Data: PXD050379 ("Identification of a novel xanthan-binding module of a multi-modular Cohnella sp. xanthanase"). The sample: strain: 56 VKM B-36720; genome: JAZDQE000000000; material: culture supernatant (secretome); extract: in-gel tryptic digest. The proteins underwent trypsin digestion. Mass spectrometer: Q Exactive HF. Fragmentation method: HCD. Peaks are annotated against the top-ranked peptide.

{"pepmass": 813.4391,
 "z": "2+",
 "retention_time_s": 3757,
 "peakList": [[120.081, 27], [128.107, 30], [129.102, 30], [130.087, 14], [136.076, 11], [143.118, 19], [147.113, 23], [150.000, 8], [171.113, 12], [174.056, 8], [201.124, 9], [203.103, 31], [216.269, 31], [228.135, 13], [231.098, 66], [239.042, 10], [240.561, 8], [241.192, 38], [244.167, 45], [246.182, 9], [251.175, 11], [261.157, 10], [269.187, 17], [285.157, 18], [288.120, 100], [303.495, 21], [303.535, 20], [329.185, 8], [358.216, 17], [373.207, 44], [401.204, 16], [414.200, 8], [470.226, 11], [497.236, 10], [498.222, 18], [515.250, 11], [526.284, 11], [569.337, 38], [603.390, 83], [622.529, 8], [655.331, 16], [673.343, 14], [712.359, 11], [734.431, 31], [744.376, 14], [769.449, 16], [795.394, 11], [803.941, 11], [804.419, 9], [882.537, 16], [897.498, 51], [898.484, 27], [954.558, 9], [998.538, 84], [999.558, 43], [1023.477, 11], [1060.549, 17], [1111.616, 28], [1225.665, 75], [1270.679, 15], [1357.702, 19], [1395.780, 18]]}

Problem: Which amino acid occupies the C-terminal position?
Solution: K, lysine.

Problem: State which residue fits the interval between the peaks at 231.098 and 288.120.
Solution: The residue mass of glycine (G) is 57.021, which matches the gap of 57.022.

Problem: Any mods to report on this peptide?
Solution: Nope.

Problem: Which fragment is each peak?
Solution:
147.113	y_1 +K
246.182	y_2 +V
603.390	y_5 +PFL
734.431	y_6 +M
897.498	y_7 +Y
998.538	y_8 +T
1111.616	y_9 +L
1225.665	y_10 +N
1395.780	y_12 +GI
231.098	b_2 +TE
288.120	b_3 +G
401.204	b_4 +I
515.250	b_5 +N
1023.477	b_9
129.102	y_1-H2O
130.087	y_1-NH3
497.236	b_5-H2O
498.222	b_5-NH3
712.359	b_7-NH3
203.103	a_2
373.207	a_4
804.419	precursor-H2O++
143.118	int(GI-CO)
171.113	int(GI)
228.135	int(IN)
285.157	int(GIN)
329.185	int(NLT)
358.216	int(PFL)
414.200	int(EGIN)
120.081	immonium F
136.076	immonium Y

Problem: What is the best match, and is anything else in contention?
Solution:
* TEGINLTYMPFLVK, near certain, 99%